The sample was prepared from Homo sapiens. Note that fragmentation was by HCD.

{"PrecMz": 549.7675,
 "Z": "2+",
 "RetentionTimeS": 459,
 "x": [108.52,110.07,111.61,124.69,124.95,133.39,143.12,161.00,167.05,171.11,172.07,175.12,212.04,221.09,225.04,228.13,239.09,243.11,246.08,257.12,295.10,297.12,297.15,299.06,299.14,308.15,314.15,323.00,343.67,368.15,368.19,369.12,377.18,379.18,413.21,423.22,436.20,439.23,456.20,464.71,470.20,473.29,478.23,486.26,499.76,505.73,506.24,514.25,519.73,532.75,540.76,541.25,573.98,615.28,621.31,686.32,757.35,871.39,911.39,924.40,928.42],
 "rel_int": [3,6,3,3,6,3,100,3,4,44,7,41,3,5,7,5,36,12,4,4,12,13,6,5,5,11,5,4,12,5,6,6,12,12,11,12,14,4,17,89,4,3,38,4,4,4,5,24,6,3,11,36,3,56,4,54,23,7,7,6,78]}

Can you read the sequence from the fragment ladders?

Precursor (2+) at m/z 549.7675: neutral mass 1097.520 Da.

y ions, from the C-terminus, starting at water plus a proton (19.018):
y1 175.12: +156.10 = R
y3 377.18: +202.06 = perhaps A + M, or D + S (order unknown)
y4 478.23: +101.05 = T
y5 615.28: +137.05 = H
y6 686.32: +71.04 = A
y7 757.35: +71.03 = A
y8 871.39: +114.04 = N
y9 928.42: +57.03 = G
Last y ion to whole peptide (MH+): 170.11 = perhaps A + V, or G + L/I (order unknown)

b series from the N-terminal end, starting value H+ (1.007):
b2 171.11: +170.10 = perhaps A + V, or G + L/I (order unknown)
b3 228.13: +57.02 = G
b5 413.21: +185.08 = perhaps A + N, or G + Q (order unknown)
b7 621.31: +208.10 = perhaps A + H (order unknown)
b(n) 924.40: +303.09 = a gap (residues unknown)
MH+ minus water minus the last b ion: 156.12 = R

So far the sequence reads {170.10}GNAAHT{202.06}R, with masses in place of the unread parts.

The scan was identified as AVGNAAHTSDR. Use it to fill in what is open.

AV weighs 170.106, for the gap of 170.10.
SD weighs 202.059, for the gap of 202.06.
Total: 1097.521 Da calculated, 1097.520 Da from the precursor.

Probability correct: 0.99
What each peak is: a2 = 143.12, y9 2+ = 464.71, y9 = 928.42, y5 = 615.28, y6 = 686.32, b2 = 171.11, y1 = 175.12, y4 = 478.23, precursor-NH3 2+ = 541.25, y10 2+ = 514.25, y7 = 757.35, y9-NH3 2+ = 456.20, y8 2+ = 436.20, y6 2+ = 343.67, y7 2+ = 379.18, internal GNA = 243.11, y3 = 377.18, y5 2+ = 308.15, b5 = 413.21, precursor-H2O 2+ = 540.76, y8 = 871.39, internal GN = 172.07, y9-NH3 = 911.39, b10 = 924.40, Imm-H = 110.07, internal GNAA = 314.15, y5-H2O 2+ = 299.14, b3 = 228.13, b7 = 621.31, y10-NH3 2+ = 505.73, internal NAA = 257.12